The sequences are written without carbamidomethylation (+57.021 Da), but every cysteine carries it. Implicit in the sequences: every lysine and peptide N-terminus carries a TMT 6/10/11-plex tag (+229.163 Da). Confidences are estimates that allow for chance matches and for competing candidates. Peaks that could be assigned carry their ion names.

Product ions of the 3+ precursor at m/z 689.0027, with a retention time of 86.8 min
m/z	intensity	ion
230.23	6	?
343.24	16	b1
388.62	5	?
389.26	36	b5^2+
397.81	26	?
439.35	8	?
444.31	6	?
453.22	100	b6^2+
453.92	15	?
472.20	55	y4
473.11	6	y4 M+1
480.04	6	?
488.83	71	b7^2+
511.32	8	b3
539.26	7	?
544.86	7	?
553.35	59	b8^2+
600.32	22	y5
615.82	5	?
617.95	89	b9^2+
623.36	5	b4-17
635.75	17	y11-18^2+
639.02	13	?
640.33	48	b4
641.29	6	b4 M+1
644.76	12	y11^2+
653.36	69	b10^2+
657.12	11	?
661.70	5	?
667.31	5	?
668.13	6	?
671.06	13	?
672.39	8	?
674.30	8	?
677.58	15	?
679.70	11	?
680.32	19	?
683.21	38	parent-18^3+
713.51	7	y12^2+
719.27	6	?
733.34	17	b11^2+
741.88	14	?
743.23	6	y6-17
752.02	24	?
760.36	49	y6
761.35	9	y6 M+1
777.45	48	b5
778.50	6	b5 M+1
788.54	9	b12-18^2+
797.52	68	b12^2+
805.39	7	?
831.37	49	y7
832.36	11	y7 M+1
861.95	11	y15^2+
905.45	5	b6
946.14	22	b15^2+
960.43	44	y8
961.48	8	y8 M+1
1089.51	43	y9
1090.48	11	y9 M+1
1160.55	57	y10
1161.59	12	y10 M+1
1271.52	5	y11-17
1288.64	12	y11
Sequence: LPAEHQAEEACQPAER (firm, 99%)
PTMs: only the fixed ones | Molecular formula: C83[13C]4H138N25[15N]O30S | Precursor error: -1.7 ppm | Backbone bonds with an ion: 12 of 15 | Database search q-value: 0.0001 | Species: Rattus norvegicus | Observed mass: 2063.986 Da

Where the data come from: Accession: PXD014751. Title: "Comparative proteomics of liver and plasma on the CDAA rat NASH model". The sample comes from Rattus norvegicus. Recorded for this sample: strain: Han Wistar (RjHan:WI); time: 12 weeks on diet; diet: CDAA and CSAA animals mixed in one TMT plex. Proteins were proteolysed with trypsin. Instrument: Orbitrap Fusion Lumos (fragmentation by CID). Fragment m/z values are accurate only to about 0.5.